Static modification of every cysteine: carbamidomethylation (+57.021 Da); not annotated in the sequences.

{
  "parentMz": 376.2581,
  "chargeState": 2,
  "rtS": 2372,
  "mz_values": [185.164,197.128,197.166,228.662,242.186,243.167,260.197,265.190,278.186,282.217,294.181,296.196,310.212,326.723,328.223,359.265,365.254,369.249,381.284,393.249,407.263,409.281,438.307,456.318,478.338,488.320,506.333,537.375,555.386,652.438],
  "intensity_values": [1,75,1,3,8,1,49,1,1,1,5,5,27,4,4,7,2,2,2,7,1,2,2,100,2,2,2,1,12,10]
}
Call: VPVPVLK (0.99)
Error: +1.7 ppm
Matched intensity: 95%
Backbone bonds with an ion: 5 of 6
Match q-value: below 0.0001
Neutral mass: 750.502 Da
Order not fixed by the main ion series: L6-K7
Fragment matches:
* 197.128 = b2
* 228.662 = y4^2+
* 242.186 = y2-18
* 243.167 = y2-17
* 260.197 = y2
* 278.186 = b3-18
* 294.181 = int. PVP
* 296.196 = b3
* 310.212 = int. PVL
* 326.723 = y6^2+
* 359.265 = y3
* 365.254 = a4
* 393.249 = b4
* 409.281 = int. VPVL
* 438.307 = y4-18
* 456.318 = y4
* 506.333 = int. PVPVL
* 555.386 = y5
* 652.438 = y6

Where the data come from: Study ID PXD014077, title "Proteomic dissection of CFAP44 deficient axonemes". The specimen is from Leishmania mexicana MHOM/GT/2001/U1103. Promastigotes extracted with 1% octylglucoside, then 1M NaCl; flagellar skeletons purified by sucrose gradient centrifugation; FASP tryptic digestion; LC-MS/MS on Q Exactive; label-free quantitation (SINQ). Experimental condition: strain: MHOM/GT/2001/U1103 Cas9 T7; material: flagellar skeletons (axonemes) of promastigotes; genotype: parental (Cas9 T7); extract: detergent- and salt-insoluble flagellar skeleton fraction. Protein digestion was performed with trypsin. Recorded with HCD fragmentation (instrument: Q Exactive).